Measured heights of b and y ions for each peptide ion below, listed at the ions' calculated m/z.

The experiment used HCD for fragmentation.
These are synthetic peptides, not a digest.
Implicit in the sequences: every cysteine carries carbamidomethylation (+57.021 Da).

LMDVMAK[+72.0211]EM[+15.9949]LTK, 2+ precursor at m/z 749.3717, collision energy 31
147.1128	25	y1
245.1318	59	b2
248.1605	5	y2
360.1588	100	b3
361.2445	4	y3
419.2230	8	y6++
459.2272	11	b4
508.2799	11	y4
637.3225	28	y5
692.8297	4	y11++
837.4387	22	y6
908.4758	30	y7
1039.5162	48	y8
1138.5846	8	y9
1253.6116	24	y10
1384.6521	3	y11

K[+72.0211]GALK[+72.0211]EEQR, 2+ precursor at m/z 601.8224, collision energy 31
175.1190	49	y1
258.1448	14	b2
303.1775	20	y2
329.1819	19	b3
432.2201	3	y3
437.7351	1	y6++
442.2660	2	b4
501.7644	100	y8++
514.7666	1	b8++
561.2627	9	y4
642.3821	2	b5
761.3788	10	y5
771.4247	1	b6
874.4629	8	y6
945.5000	5	y7
1002.5214	66	y8

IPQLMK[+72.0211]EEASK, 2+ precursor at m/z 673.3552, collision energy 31
147.1128	89	y1
211.1441	21	b2
234.1448	23	y2
339.2027	39	b3
434.2245	17	y4
452.2867	14	b4
504.2575	11	y8++
556.7864	5	b9++
563.2672	16	y5
568.2868	15	y9++
583.3272	3	b5
600.3025	11	b10++
616.8132	100	y10++
763.3832	17	y6
894.4237	44	y7
1007.5078	70	y8
1041.5286	3	b8
1135.5664	27	y9
1232.6191	8	y10

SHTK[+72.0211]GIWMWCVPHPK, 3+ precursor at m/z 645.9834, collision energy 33
147.1128	19	y1
225.0982	23	b2
244.1656	57	y2
292.1454	3	b5++
326.1459	7	b3
381.2245	10	y3
441.7271	18	b7++
478.2773	85	y4
526.2620	10	b4
577.3456	26	y5
583.2834	37	b5
696.3675	100	b6
882.4468	59	b7
1013.4873	38	b8
1199.5667	7	b9

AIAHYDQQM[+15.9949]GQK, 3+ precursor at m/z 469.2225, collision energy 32
147.1128	55	y1
185.1284	100	b2
256.1656	1	b3
275.1714	8	y2
304.1471	3	y5++
332.1928	65	y3
336.1610	3	b6++
368.1763	3	y6++
393.2245	18	b4
400.1903	27	b7++
464.2196	1	b8++
479.2282	79	y4
507.2215	3	y8++
537.7373	4	b9++
556.2878	13	b5
575.7509	59	y9++
607.2868	19	y5
611.2695	98	y10++
630.2773	6	b11++
667.8115	22	y11++
671.3148	75	b6
735.3454	7	y6
799.3734	34	b7
850.3723	36	y7
927.4319	20	b8
1013.4357	57	y8
1074.4673	2	b9

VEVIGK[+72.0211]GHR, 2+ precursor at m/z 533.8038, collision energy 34
175.1190	39	y1
229.1183	100	b2
313.6721	6	y5++
328.1867	26	b3
369.1993	17	y3
370.2141	13	y6++
419.7483	10	y7++
484.2696	6	y8++
569.3154	11	y4
626.3369	97	y5
739.4210	63	y6
838.4894	59	y7
967.5320	14	y8

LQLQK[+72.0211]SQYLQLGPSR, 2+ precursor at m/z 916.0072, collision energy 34
175.1190	21	y1
242.1499	100	b2
355.2340	19	b3
359.2037	15	y3
416.2252	50	y4
467.2613	2	y8++
483.2926	5	b4
529.3093	29	y5
657.3679	24	y6
683.4086	3	b5
770.4407	30	b6
770.4519	30	y7
933.5153	33	y8
1061.5626	23	b8
1061.5739	23	y9
1148.6058	93	y10
1348.7219	54	y11
1476.7805	25	y12
1589.8646	28	y13

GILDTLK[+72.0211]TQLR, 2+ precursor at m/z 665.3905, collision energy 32
171.1128	71	b2
175.1190	100	y1
284.1969	14	b3
288.2030	5	y2
399.2238	15	b4
416.2616	16	y3
466.2822	19	y7++
500.2715	38	b5
517.3093	26	y4
521.7926	4	b9++
717.4254	100	y5
813.4716	3	b7
830.5094	35	y6
931.5571	68	y7
1046.5841	59	y8
1159.6681	47	y9

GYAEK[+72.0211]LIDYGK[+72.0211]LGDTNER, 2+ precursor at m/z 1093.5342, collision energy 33
175.1190	48	y1
221.0921	29	b2
292.1292	32	b3
304.1616	8	y2
418.2045	10	y3
421.1718	14	b4
519.2521	100	y4
621.2878	24	b5
634.2791	13	y5
691.3005	50	y6
734.3719	19	b6
804.3846	42	y7
1004.5007	20	y8
1061.5222	74	y9
1224.5854	77	y10
1339.6124	78	y11
1452.6965	51	y12
1565.7805	21	y13

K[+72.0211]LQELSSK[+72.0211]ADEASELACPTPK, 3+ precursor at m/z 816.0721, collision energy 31
147.1128	20	y1
244.1656	100	y2
314.2074	11	b2
345.2133	3	y3
442.2660	32	y4
529.7900	4	b8++
565.3086	2	b9++
571.3086	18	b4
602.2966	2	y5
684.3926	19	b5
687.3434	3	b11++
722.8619	12	b12++
771.4247	18	b6
858.4567	7	b7
887.4413	5	b15++
915.4604	7	y8
1002.9752	1	y18++
1051.5016	1	b18++
1058.5729	4	b8
1102.0254	15	b19++
1129.6100	6	b9
1244.6368	2	b10
1373.6794	1	b11
1444.7166	2	b12

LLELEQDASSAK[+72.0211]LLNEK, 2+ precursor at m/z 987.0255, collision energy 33
147.1128	46	y1
227.1754	77	b2
276.1554	32	y2
356.2180	100	b3
390.1983	43	y3
469.3021	16	b4
503.2824	48	y4
616.3665	51	y5
816.4825	34	y6
974.5517	34	y8
1061.5837	50	y9
1132.6208	39	y10
1247.6478	47	y11
1375.7063	43	y12
1504.7489	32	y13

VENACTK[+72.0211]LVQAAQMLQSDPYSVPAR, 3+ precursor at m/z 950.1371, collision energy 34
175.1190	25	y1
229.1183	10	b2
343.1612	8	b3
343.2088	66	y3
414.1983	5	b4
442.2773	6	y4
529.3093	10	y5
692.3726	3	y6
789.4254	100	y7
904.4523	11	y8
991.4843	29	y9
1119.5430	30	y10
1232.6270	15	y11
1363.6675	10	y12
1375.1678	5	y24++
1491.7261	3	y13
1562.7632	3	y14

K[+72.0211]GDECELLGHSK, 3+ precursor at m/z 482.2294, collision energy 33
147.1128	17	y1
186.1055	2	y3++
214.6162	3	y4++
234.1448	29	y2
258.1448	13	b2
271.1583	9	y5++
327.7003	3	y6++
371.2037	23	y3
373.1718	43	b3
428.2252	86	y4
502.2144	42	b4
541.3093	100	y5
654.3933	43	y6
662.2450	2	b5
783.4359	13	y7

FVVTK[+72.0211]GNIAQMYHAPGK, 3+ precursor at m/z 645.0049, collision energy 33
147.1128	20	y1
204.1343	13	y2
247.1441	94	b2
301.1870	100	y3
346.2125	9	b3
372.2242	33	y4
402.1971	4	y7++
509.2831	26	y5
558.2869	8	y10++
615.3084	3	y11++
631.3341	5	b11++
643.8192	15	y12++
672.3464	20	y6
743.8772	20	y13++
794.4011	12	y14++
803.3868	27	y7
843.9352	11	y15++
931.4454	24	y8
1002.4825	55	y9
1115.5667	10	y10
1229.6095	10	y11
1286.6310	38	y12
1486.7471	6	y13